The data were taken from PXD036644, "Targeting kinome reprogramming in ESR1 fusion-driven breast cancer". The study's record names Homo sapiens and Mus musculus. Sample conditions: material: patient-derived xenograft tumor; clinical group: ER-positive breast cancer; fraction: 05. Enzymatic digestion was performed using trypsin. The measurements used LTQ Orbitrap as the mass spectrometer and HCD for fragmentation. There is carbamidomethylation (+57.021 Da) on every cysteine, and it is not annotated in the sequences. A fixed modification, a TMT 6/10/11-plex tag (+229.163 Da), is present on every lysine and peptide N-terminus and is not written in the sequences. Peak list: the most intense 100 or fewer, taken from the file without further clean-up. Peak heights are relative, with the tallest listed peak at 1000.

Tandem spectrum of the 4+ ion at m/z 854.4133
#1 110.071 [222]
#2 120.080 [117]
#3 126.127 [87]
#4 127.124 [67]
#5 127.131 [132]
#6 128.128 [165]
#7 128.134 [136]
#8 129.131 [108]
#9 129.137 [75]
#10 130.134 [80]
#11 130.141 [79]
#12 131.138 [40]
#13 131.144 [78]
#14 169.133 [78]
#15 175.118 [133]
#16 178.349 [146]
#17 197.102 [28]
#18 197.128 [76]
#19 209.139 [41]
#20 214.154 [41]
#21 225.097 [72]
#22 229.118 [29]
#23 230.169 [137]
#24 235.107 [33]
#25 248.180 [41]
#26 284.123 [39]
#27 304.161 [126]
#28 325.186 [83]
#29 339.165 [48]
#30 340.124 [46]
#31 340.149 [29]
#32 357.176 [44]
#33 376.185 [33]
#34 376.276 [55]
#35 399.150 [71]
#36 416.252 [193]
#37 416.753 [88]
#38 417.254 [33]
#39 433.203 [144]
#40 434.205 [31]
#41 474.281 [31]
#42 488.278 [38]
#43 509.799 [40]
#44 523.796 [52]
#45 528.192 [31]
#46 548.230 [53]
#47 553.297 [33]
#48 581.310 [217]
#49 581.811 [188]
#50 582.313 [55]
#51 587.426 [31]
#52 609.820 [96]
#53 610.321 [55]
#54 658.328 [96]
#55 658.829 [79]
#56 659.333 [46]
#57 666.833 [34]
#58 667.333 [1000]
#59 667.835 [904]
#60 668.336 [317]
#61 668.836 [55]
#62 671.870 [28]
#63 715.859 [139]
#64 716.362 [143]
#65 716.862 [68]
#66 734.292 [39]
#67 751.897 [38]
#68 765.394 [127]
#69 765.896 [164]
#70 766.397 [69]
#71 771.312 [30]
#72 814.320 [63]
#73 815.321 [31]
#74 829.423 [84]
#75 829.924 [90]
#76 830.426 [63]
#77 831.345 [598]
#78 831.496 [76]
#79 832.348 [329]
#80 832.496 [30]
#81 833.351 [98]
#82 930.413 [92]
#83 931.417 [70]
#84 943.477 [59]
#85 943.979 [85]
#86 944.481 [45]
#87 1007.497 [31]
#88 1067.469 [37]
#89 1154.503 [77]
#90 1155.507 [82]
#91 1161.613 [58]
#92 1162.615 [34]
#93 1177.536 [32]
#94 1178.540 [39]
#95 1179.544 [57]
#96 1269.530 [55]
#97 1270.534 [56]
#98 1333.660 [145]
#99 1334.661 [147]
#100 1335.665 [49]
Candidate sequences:
1. KEDGSADGDPVQIDFIDSHVPGEDEER: 99%
Modified residues: only the fixed ones; Elemental formula: C139[13C]8H226N36[15N]2O55; Monoisotopic mass: 3413.6265 Da; Precursor mass error: -0.7 ppm; Intensity explained: 92%; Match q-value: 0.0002; Species: Homo sapiens; Residues the ladder does not order: E2-D3, G4-S5, I13-D14, F15-I16, G22-E23
Ions assigned: 110.071 is imm H, 120.080 is imm F, 126.127 is reporter, 127.124 is reporter, 127.131 is reporter, 128.128 is reporter, 128.134 is reporter, 129.131 is reporter, 129.137 is reporter, 130.134 is reporter, 130.141 is reporter, 131.138 is reporter, 131.144 is reporter, 169.133 is int. PV-CO, 175.118 is y1, 197.102 is int. SH-CO, 197.128 is int. PV, 225.097 is int. SH, 229.118 is int. ID, 230.169 is cleaved tag, 284.123 is int. PGE, 304.161 is y2, 325.186 is int. PVQ, 340.124 is int. DSH, 357.176 is int. QID, 376.185 is int. IDF, 399.150 is int. PGED, 416.252 is b3(2+), 416.753 is b3(2+) 13C, 417.254 is b3(2+) 13C2, 433.203 is y3, 434.205 is y3 13C, 488.278 is b5(2+), 523.796 is b6(2+), 528.192 is int. PGEDE, 548.230 is y4, 553.297 is int. PVQID, 581.310 is b7(2+), 581.811 is b7(2+) 13C, 582.313 is b7(2+) 13C2, 587.426 is b1, 609.820 is b8(2+), 610.321 is b8(2+) 13C, 658.328 is b9-H2O(2+), 658.829 is b9-H2O(2+) 13C, 659.333 is b9-H2O(2+) 13C2, 667.333 is b9(2+), 667.835 is b9(2+) 13C, 668.336 is b9(2+) 13C2, 668.836 is b9(2+) 13C3, 715.859 is b10(2+), 716.362 is b10(2+) 13C, 716.862 is b10(2+) 13C2, 734.292 is y6, 765.394 is b11(2+), 765.896 is b11(2+) 13C, 766.397 is b11(2+) 13C2, 814.320 is y7-NH3, 815.321 is y7-NH3 13C, 829.423 is b12(2+), 829.924 is b12(2+) 13C, 830.426 is b12(2+) 13C2, 831.345 is y7, 831.496 is b3, 832.348 is y7 13C, 832.496 is b3 13C, 833.351 is y7 13C2, 930.413 is y8, 931.417 is y8 13C, 943.477 is b14(2+), 943.979 is b14(2+) 13C, 944.481 is b14(2+) 13C2, 1067.469 is y9, 1154.503 is y10, 1155.507 is y10 13C, 1161.613 is b7, 1162.615 is b7 13C, 1269.530 is y11, 1270.534 is y11 13C, 1333.660 is b9, 1334.661 is b9 13C, 1335.665 is b9 13C2